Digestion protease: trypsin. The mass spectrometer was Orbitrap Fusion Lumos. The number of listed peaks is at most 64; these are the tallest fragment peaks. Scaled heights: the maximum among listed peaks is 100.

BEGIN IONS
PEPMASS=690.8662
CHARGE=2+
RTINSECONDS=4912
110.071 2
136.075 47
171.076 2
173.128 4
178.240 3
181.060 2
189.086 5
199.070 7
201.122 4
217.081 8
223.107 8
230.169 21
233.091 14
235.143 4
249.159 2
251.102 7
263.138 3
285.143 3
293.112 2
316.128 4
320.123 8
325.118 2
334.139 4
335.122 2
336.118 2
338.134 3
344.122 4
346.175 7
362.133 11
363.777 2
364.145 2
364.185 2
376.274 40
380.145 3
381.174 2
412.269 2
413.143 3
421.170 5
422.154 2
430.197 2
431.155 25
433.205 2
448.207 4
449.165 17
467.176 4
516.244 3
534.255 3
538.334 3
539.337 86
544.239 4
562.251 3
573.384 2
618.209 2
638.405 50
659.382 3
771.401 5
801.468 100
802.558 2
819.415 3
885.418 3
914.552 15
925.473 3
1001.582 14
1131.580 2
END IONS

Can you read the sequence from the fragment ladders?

Converting the precursor at m/z 690.8662 (2+) to neutral mass gives 1379.718 Da.

y ions in order from the C-terminus, measured from water plus a proton (19.018):
y1 376.274: +357.256 = K(+229.16)
y2 539.337: +163.063 = Y
y3 638.405: +99.068 = V
y4 801.468: +163.063 = Y
y5 914.552: +113.084 = L/I
y6 1001.582: +87.030 = S
Difference between MH+ and the last y ion: 379.14 = a gap, left open

b fragments, read from the N-terminus, starting with one proton (1.007):
b2 217.081: +216.074 = a gap consistent with D + T, or E + S
b3 380.145: +163.064 = Y
b4 467.176: +87.031 = S

Sequence with mass gaps: {216.074}YSLYVYK[TMT6plex]. Any L could be I.

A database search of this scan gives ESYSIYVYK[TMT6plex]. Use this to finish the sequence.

- ES: calculated 216.075, observed 216.074
Whole peptide: calculated 1379.718 Da, measured 1379.718.

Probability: 99%
What each peak is:
y1: 376.274
y2: 539.337
y3: 638.405
y4: 801.468
y5: 914.552
y6: 1001.582
b2: 217.081
b3: 380.145
b4: 467.176
b2-H2O: 199.070
b3-H2O: 362.133
b4-H2O: 449.165
b5-H2O: 562.251
a2: 189.086
int(SI-CO): 173.128
int(SI): 201.122
int(SY-CO): 223.107
int(SY-H2O): 233.091
int(YV-CO): 235.143
int(SY): 251.102
int(YV): 263.138
int(SYS-H2O): 320.123
int(SYS): 338.134
int(YSI-H2O): 346.175
int(YSI): 364.185
imm. Y: 136.075
whole tag: 230.169